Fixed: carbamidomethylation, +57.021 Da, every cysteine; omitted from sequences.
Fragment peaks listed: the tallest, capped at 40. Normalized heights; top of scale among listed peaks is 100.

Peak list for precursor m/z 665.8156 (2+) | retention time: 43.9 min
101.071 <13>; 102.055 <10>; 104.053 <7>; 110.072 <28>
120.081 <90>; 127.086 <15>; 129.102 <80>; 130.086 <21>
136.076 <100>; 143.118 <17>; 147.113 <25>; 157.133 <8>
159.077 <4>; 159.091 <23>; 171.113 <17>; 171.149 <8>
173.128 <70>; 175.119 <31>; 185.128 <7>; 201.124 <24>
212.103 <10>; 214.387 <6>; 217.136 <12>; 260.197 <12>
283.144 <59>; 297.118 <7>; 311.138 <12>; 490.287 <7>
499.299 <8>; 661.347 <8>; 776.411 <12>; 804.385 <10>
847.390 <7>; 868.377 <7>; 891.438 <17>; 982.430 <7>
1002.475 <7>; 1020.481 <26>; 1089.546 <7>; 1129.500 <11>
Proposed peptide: YFEDANTTELK
Confidence: 0.90
Bond coverage: 6 of 10
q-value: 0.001
Protein match: PCI domain-containing protein (DPMN_026575, A0A9D4LRE2)
Location: 210-220
Stretches of unproven order: Y1-F2, A5-T7, T8-E9
Fragment annotation: 147.113 y1 | 260.197 y2 | 490.287 y4 | 776.411 y7 | 891.438 y8 | 1020.481 y9 | 311.138 b2 | 129.102 y1-H2O | 130.086 y1-NH3 | 1002.475 y9-H2O | 283.144 a2 | 102.055 imm(E) | 120.081 imm(F) | 136.076 imm(Y)

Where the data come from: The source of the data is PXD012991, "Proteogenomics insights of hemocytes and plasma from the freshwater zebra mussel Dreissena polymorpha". The analysed material came from Dreissena polymorpha. The digesting enzyme was trypsin. These spectra were measured on Q Exactive.